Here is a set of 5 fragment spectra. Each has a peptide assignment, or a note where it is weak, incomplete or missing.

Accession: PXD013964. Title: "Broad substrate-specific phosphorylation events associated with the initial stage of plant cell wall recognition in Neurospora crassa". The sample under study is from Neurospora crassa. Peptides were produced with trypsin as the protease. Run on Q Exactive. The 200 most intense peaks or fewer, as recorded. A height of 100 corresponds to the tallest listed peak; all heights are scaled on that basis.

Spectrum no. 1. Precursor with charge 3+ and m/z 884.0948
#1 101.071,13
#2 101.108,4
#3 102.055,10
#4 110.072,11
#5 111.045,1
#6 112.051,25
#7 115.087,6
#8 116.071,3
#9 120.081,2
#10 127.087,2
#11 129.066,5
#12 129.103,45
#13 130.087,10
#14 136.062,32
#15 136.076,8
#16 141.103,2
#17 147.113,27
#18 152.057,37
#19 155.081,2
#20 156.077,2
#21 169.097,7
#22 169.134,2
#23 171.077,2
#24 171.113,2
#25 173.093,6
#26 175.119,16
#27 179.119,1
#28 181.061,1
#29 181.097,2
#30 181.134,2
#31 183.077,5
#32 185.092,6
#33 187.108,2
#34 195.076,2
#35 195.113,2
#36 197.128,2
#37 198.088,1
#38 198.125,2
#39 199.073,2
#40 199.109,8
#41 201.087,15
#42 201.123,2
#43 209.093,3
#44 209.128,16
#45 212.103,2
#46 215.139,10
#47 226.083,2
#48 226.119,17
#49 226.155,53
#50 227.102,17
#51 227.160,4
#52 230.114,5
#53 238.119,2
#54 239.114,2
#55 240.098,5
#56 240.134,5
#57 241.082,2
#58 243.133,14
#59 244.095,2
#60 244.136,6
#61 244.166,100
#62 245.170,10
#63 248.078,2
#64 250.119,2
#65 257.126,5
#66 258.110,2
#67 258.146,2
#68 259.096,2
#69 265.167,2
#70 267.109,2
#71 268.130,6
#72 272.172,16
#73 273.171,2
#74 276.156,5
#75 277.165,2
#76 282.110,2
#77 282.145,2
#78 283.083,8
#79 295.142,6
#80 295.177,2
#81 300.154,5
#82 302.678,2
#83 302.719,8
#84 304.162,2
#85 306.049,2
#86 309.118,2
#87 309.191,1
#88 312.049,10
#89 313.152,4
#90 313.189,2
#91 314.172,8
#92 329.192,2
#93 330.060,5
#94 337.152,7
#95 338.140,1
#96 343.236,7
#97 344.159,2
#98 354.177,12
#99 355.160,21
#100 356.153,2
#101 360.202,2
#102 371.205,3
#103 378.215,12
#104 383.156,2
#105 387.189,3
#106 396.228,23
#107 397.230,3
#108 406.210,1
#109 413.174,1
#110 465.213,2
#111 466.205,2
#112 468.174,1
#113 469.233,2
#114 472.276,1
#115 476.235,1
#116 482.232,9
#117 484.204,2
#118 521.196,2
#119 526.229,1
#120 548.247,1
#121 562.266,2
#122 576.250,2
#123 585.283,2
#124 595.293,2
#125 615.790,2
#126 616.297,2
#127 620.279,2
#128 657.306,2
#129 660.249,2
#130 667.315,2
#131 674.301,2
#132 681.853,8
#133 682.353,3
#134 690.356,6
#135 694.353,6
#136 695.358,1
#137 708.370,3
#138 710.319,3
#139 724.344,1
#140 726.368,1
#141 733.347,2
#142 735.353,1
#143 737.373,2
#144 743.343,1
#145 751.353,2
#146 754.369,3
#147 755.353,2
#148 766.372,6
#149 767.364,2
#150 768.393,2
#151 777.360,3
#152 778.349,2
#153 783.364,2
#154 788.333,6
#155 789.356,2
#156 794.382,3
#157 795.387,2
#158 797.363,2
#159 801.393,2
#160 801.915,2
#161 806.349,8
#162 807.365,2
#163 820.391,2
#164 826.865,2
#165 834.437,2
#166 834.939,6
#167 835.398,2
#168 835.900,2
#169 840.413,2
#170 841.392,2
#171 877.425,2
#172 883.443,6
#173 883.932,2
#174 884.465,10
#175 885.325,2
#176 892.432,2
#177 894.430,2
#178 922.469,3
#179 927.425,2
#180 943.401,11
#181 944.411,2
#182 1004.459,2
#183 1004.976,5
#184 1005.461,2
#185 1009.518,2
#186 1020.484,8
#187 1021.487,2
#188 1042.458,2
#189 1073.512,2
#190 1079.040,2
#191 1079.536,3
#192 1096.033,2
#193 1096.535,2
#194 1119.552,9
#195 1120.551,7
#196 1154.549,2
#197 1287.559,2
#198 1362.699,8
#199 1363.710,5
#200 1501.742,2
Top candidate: KPST[+79.9663]PSQPQQQPQQHELSAEVPK at M+1
Posterior probability: 55%
Other candidates: KPS[+79.9663]TPSQPQQQPQQHELSAEVPK at M+1 - 30%
Positional isomers that this scan does not fully resolve.
Peaks accounted for for the leading candidate:
| m/z | ion |
|---|---|
| 147.113 | y1 |
| 244.166 | y2 |
| 343.236 | y3 |
| 472.276 | y4 |
| 1362.699 | y12 |
| 681.853 | y12++ |
| 922.469 | y16++ |
| 226.155 | b2 |
| 313.189 | b3 |
| 806.349 | b7 |
| 1287.559 | b11 |
| 129.103 | y1-H2O |
| 130.087 | y1-NH3 |
| 737.373 | y13-NH3++ |
| 801.393 | y14-NH3++ |
| 209.128 | b2-NH3 |
| 295.177 | b3-H2O |
| 396.228 | b4-H3PO4 |
| 708.370 | b7-H3PO4 |
| 788.333 | b7-H2O |
| 840.413 | b15-H3PO4++ |
| 101.108 | a1 |
| 778.349 | a7 |
| 282.145 | int. AEV-H2O |
| 295.142 | int. PSQ-H2O |
| 300.154 | int. AEV |
| 313.152 | int. PSQ |
| 354.177 | int. QPQ |
| 387.189 | int. SAEV |
| 620.279 | int. PQQHE |
| 101.071 | Imm-Q |
| 102.055 | Imm-E |
| 110.072 | Imm-H |
| 227.160 | b2 isotope |
| 245.170 | y2 isotope |
| 397.230 | b4-H3PO4 isotope |
| 682.353 | y12++ isotope |
| 1363.710 | y12 isotope |

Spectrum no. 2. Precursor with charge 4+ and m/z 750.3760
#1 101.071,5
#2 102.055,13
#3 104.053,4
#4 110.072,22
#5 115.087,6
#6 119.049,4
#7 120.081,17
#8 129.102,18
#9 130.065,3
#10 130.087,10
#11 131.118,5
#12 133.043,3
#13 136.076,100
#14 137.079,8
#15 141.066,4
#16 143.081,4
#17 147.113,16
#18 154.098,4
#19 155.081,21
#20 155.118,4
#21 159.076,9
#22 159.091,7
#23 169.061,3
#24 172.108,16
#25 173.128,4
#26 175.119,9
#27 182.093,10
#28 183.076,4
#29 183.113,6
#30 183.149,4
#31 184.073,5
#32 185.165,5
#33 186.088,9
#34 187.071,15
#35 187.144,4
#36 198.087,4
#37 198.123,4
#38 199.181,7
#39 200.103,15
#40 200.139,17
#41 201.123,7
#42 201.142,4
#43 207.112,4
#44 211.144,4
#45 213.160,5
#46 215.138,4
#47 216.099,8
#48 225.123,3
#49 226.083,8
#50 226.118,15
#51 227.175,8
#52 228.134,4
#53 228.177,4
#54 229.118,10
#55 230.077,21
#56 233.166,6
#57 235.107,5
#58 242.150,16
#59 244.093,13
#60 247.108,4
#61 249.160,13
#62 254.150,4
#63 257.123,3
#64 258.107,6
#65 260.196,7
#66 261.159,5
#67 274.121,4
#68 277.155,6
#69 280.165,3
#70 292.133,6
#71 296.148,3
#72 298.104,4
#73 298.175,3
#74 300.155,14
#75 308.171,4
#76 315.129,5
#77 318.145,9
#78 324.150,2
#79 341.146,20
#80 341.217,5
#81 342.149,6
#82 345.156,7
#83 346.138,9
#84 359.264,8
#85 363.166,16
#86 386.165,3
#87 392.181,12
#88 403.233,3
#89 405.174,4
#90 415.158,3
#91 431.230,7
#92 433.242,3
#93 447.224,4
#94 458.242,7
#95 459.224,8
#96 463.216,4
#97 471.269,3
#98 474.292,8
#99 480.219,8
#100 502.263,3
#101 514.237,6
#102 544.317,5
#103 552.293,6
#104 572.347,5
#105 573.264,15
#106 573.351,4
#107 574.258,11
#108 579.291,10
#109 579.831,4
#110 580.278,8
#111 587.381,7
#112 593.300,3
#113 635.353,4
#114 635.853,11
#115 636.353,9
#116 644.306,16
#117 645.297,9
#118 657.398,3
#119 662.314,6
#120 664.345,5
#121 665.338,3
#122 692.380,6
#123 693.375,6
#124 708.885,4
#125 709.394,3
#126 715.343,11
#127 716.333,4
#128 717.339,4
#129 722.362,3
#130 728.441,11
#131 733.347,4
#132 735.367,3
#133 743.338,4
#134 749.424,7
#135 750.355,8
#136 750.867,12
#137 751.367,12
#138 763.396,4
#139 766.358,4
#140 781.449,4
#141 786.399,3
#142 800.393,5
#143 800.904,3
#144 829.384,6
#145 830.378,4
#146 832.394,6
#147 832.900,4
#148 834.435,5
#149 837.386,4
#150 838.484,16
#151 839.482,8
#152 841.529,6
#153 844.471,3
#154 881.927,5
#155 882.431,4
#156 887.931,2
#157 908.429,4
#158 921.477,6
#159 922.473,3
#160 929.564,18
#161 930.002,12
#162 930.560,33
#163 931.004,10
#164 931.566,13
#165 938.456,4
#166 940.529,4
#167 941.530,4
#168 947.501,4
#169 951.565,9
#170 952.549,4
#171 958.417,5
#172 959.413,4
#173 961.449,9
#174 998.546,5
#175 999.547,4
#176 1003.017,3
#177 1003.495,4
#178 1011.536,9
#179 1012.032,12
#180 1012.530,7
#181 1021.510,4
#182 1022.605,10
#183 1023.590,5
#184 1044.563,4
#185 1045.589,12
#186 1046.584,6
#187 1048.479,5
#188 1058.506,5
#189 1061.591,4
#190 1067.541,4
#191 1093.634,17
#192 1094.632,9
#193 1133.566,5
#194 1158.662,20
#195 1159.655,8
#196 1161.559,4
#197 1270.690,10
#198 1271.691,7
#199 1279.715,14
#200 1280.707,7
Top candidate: QAYLDAANEYGNTGLHWAALGGHLDVIK at M+1
Posterior probability: 98%
Other candidates: nothing close
Matched intensity: 51%
Peaks accounted for:
| m/z | ion |
|---|---|
| 147.113 | y1 |
| 260.196 | y2 |
| 359.264 | y3 |
| 474.292 | y4 |
| 587.381 | y5 |
| 242.150 | y6+++ |
| 781.449 | y7 |
| 261.159 | y7+++ |
| 838.484 | y8 |
| 280.165 | y8+++ |
| 951.565 | y9 |
| 1022.605 | y10 |
| 1093.634 | y11 |
| 1279.715 | y12 |
| 708.885 | y13++ |
| 844.471 | y16++ |
| 930.002 | y18++ |
| 1011.536 | y19++ |
| 200.103 | b2 |
| 363.166 | b3 |
| 662.314 | b6 |
| 733.347 | b7 |
| 129.102 | y1-H2O |
| 130.087 | y1-NH3 |
| 921.477 | y18-NH3++ |
| 1003.017 | y19-NH3++ |
| 1067.541 | y20-NH3++ |
| 182.093 | b2-H2O |
| 183.076 | b2-NH3 |
| 345.156 | b3-H2O |
| 346.138 | b3-NH3 |
| 458.242 | b4-H2O |
| 459.224 | b4-NH3 |
| 573.264 | b5-H2O |
| 574.258 | b5-NH3 |
| 644.306 | b6-H2O |
| 645.297 | b6-NH3 |
| 715.343 | b7-H2O |
| 716.333 | b7-NH3 |
| 829.384 | b8-H2O |
| 958.417 | b9-H2O |
| 101.071 | a1 |
| 172.108 | a2 |
| 115.087 | int. AA-CO |
| 141.066 | int. TG-H2O |
| 143.081 | int. AA |
| 159.076 | int. TG |
| 185.165 | int. VI-CO |
| 186.088 | int. AN |
| 187.071 | int. DA |
| 198.087 | int. NT-H2O |
| 201.123 | int. LD-CO |
| 207.112 | int. AY-CO |
| 213.160 | int. VI |
| 216.099 | int. NT |
| 226.083 | int. NE-H2O |
| 228.134 | int. LGG |
| 229.118 | int. LD |
| 235.107 | int. AY |
| 244.093 | int. NE |
| 249.160 | int. YL-CO |
| 257.123 | int. AAN |
| 258.107 | int. DAA |
| 277.155 | int. YL |
| 300.155 | int. LDA |
| 308.171 | int. GLH |
| 315.129 | int. ANE |
| 386.165 | int. AANE |
| 392.181 | int. YLD |
| 463.216 | int. AYLD |
| 102.055 | Imm-E |
| 110.072 | Imm-H |
| 136.076 | Imm-Y |
| 159.091 | Imm-W |
| 137.079 | Imm-Y isotope |
| 717.339 | b7-NH3 isotope |
| 839.482 | y8 isotope |
| 959.413 | b9-H2O isotope |
| 1012.032 | y19++ isotope |
| 1012.530 | y19++ 2nd isotope |
| 1094.632 | y11 isotope |

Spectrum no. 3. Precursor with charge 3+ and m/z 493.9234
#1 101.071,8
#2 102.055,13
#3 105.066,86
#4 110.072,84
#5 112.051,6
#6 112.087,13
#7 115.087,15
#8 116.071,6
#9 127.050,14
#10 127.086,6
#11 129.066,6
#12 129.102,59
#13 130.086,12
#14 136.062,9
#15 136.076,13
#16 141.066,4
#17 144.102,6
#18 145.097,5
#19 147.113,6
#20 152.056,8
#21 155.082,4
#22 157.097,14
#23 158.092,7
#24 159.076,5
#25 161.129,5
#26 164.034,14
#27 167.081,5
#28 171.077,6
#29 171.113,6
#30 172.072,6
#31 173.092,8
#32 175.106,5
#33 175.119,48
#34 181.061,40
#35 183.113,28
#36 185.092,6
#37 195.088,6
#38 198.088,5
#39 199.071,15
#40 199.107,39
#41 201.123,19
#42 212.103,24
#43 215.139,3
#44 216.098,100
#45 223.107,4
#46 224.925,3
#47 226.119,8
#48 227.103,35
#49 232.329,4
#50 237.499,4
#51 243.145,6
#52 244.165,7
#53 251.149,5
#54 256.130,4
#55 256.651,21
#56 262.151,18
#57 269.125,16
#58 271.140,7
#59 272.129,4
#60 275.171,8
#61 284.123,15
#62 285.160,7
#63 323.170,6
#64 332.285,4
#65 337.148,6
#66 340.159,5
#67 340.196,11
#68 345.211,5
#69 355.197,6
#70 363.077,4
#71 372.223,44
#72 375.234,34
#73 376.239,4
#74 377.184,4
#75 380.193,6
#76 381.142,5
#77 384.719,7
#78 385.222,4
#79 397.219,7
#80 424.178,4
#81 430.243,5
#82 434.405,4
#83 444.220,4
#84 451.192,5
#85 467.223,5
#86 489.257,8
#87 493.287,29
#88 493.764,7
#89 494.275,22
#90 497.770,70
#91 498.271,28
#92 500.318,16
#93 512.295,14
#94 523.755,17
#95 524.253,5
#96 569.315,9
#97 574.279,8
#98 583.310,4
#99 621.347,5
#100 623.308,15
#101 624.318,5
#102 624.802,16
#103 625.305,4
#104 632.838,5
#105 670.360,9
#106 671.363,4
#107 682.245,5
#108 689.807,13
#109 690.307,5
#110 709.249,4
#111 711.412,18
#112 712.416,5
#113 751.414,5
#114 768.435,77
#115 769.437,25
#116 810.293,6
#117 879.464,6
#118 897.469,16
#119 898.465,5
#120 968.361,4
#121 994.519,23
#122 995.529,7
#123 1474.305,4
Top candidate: not identified

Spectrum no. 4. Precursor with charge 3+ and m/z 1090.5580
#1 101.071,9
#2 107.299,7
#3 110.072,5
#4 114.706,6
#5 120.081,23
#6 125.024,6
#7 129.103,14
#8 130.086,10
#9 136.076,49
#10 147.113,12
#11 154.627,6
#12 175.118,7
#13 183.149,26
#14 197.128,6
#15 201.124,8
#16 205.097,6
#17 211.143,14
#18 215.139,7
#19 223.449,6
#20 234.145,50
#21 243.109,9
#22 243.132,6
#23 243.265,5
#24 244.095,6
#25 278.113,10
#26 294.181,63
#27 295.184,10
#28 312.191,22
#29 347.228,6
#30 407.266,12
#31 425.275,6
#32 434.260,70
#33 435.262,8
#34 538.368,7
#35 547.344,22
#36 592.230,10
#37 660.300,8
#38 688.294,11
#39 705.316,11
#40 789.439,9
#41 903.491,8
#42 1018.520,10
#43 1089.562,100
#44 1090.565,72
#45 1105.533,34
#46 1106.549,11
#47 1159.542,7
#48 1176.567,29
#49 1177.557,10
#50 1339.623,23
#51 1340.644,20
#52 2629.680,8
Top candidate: DAYNQLLEGLFGAPLTILYASDNGNAISLSK at M+1
Posterior probability: 90%
Other candidates: nothing close
Matched intensity: 67%
Peaks accounted for:
| m/z | ion |
|---|---|
| 147.113 | y1 |
| 234.145 | y2 |
| 347.228 | y3 |
| 434.260 | y4 |
| 547.344 | y5 |
| 789.439 | y8 |
| 903.491 | y9 |
| 1018.520 | y10 |
| 1105.533 | y11 |
| 1176.567 | y12 |
| 1339.623 | y13 |
| 592.230 | b5 |
| 705.316 | b6 |
| 129.103 | y1-H2O |
| 130.086 | y1-NH3 |
| 1159.542 | y12-NH3 |
| 688.294 | b6-NH3 |
| 183.149 | int. PL-CO |
| 197.128 | int. LT-H2O |
| 201.124 | int. IS |
| 205.097 | int. FG |
| 211.143 | int. PL |
| 215.139 | int. LT |
| 243.109 | int. NQ |
| 243.132 | int. LE |
| 278.113 | int. YN |
| 294.181 | int. PLT-H2O |
| 312.191 | int. PLT |
| 425.275 | int. PLTI |
| 101.071 | Imm-Q |
| 120.081 | Imm-F |
| 136.076 | Imm-Y |
| 295.184 | int. PLT-H2O isotope |
| 435.262 | y4 isotope |

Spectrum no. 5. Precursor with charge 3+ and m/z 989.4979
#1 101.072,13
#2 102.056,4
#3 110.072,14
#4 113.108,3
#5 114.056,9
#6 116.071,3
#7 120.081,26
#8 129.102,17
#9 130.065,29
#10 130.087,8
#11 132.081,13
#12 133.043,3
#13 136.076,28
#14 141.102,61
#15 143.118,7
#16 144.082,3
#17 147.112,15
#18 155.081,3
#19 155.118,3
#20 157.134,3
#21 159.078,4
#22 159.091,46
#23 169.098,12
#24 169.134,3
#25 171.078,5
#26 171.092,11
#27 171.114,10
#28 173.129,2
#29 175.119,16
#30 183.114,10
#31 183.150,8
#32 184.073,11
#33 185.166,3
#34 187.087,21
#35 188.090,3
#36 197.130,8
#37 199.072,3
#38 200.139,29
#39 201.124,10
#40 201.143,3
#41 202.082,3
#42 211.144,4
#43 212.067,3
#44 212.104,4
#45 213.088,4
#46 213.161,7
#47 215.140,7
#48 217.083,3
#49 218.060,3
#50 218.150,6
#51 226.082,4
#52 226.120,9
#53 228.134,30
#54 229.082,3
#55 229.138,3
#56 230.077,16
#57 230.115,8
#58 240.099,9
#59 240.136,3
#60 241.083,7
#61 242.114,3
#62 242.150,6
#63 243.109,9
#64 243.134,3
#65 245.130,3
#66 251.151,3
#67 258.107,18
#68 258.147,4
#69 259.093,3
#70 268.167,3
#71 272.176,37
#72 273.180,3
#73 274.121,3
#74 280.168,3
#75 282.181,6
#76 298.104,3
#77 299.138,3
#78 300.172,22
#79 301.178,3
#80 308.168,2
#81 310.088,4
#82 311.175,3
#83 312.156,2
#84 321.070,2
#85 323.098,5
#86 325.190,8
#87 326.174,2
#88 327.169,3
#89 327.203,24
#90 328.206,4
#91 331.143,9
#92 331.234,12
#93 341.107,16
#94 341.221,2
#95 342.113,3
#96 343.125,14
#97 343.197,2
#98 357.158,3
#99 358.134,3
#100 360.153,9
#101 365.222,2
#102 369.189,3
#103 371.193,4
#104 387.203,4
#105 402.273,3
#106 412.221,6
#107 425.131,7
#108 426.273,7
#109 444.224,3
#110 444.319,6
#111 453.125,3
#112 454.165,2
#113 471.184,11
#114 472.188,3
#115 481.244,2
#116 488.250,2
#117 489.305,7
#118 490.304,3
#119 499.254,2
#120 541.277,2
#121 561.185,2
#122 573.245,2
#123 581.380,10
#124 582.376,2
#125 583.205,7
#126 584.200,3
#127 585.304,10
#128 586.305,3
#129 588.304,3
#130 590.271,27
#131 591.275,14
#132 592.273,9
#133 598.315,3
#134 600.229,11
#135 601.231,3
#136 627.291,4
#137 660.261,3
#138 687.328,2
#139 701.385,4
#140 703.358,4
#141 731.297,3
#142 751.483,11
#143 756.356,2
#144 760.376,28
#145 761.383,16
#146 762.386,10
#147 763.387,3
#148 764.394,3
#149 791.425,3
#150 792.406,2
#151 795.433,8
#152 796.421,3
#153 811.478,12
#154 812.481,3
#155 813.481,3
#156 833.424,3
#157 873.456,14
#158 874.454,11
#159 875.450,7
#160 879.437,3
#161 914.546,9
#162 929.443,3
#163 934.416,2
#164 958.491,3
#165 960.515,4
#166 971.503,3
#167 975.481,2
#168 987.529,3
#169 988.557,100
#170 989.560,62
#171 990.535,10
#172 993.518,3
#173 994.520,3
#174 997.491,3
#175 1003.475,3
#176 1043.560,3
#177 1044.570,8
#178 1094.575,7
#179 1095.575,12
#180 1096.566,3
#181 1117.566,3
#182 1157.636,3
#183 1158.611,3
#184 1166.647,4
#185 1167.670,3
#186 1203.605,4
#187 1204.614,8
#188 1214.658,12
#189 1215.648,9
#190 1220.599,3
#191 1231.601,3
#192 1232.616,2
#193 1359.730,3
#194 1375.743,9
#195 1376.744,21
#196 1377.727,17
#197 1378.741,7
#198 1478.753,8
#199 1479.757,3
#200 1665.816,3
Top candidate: LWSTAGLEQVSEWTYGNEYGLHLLAK at M+1
Posterior probability: 85%
Other candidates: nothing close
Matched intensity: 24%
Peaks accounted for:
| m/z | ion |
|---|---|
| 147.112 | y1 |
| 218.150 | y2 |
| 331.234 | y3 |
| 444.319 | y4 |
| 581.380 | y5 |
| 751.483 | y7 |
| 914.546 | y8 |
| 1157.636 | y10 |
| 1214.658 | y11 |
| 1377.727 | y12 |
| 1478.753 | y13 |
| 300.172 | b2 |
| 387.203 | b3 |
| 488.250 | b4 |
| 129.102 | y1-H2O |
| 130.087 | y1-NH3 |
| 200.139 | y2-H2O |
| 201.124 | y2-NH3 |
| 369.189 | b3-H2O |
| 541.277 | b5-H2O |
| 272.176 | a2 |
| 212.104 | int. TAG-H2O |
| 230.115 | int. TAG |
| 242.150 | int. AGL |
| 343.197 | int. TAGL |
| 371.193 | int. LEQ |
| 101.072 | Imm-Q |
| 102.056 | Imm-E |
| 110.072 | Imm-H |
| 136.076 | Imm-Y |
| 159.091 | Imm-W |
| 201.143 | y2-H2O isotope |
| 273.180 | a2 isotope |
| 301.178 | b2 isotope |
| 1378.741 | y12 isotope |
| 1479.757 | y13 isotope |